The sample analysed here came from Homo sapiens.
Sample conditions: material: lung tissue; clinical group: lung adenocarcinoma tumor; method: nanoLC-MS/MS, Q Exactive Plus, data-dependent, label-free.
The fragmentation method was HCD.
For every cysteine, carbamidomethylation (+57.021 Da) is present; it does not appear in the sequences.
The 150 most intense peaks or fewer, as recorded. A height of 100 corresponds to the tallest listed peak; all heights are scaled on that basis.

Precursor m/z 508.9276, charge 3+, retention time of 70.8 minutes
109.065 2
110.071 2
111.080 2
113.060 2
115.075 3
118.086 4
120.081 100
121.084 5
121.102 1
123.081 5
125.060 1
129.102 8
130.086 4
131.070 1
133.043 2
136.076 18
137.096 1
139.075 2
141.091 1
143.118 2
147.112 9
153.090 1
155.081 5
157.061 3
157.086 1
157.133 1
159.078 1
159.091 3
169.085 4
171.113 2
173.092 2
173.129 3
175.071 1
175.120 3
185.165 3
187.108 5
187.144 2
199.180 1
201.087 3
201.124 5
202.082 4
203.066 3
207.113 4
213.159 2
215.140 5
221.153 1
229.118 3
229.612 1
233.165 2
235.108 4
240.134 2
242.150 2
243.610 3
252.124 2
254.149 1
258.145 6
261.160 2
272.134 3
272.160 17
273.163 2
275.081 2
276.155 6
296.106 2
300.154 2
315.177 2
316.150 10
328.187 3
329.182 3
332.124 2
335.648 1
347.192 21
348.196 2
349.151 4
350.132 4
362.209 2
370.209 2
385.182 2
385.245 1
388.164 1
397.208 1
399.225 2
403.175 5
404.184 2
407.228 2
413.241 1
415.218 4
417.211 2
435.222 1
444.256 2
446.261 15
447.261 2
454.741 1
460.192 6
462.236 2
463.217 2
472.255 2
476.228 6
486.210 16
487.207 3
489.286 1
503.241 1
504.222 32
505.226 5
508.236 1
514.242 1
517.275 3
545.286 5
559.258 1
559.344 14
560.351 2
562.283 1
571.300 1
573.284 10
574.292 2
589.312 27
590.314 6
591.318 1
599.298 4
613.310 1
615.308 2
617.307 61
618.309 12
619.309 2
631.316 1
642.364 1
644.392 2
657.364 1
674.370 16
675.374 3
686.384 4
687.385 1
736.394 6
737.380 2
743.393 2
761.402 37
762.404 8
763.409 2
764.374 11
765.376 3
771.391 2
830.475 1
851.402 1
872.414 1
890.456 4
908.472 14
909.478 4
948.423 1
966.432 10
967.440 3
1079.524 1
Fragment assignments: 147.112 y1, 276.155 y2, 347.192 y3, 446.261 y4, 559.344 y5, 674.370 y6, 761.402 y7, 908.472 y8, 454.741 y8^2+, 272.134 b2, 403.175 b3, 504.222 b4, 617.307 b5, 764.374 b6, 851.402 b7, 966.432 b8, 1079.524 b9, 129.102 y1-H2O, 130.086 y1-NH3, 258.145 y2-H2O, 329.182 y3-H2O, 743.393 y7-H2O, 890.456 y8-H2O, 486.210 b4-H2O, 243.610 b4-H2O^2+, 599.298 b5-H2O, 300.154 b5-H2O^2+, 948.423 b8-H2O, 476.228 a4, 589.312 a5, 143.118 internal VA-CO, 171.113 internal VA, 173.092 internal AE-CO, 175.071 internal SD-CO, 185.165 internal LV-CO, 187.144 internal TL-CO, 201.087 internal AE, 201.124 internal DL-CO, 203.066 internal SD, 207.113 internal FS-CO, 213.159 internal LV, 215.140 internal TL, 229.118 internal DL, 233.165 internal LF-CO, 235.108 internal FS, 261.160 internal LF, 316.150 internal SDL, 328.187 internal DLV, 332.124 internal FSD-H2O, 350.132 internal FSD, 362.209 internal TLF, 399.225 internal DLVA, 413.241 internal LVAE, 415.218 internal SDLV, 463.217 internal LFSD, 120.081 imm F, 121.084 imm F iso1, 348.196 y3 iso1, 447.261 y4 iso1, 505.226 b4 iso1, 560.351 y5 iso1, 590.314 a5 iso1, 591.318 a5 iso2, 618.309 b5 iso1, 619.309 b5 iso2, 675.374 y6 iso1, 762.404 y7 iso1, 763.409 y7 iso2, 765.376 b6 iso1, 909.478 y8 iso1, 967.440 b8 iso1
Peptide: RN(+0.98)MTLFSDLVAEK
Match probability: 99%
PTMs: deamidation on N2
Elemental formula: C66H109N17O22S
Theoretical neutral mass: 1523.7654 Da
Matched intensity: 74%
Protein match: Collagen alpha-2(VI) chain (COL6A2, P12110)
Precursor neutral mass: 1523.761 Da
Order not shown by the fragments: R1-N2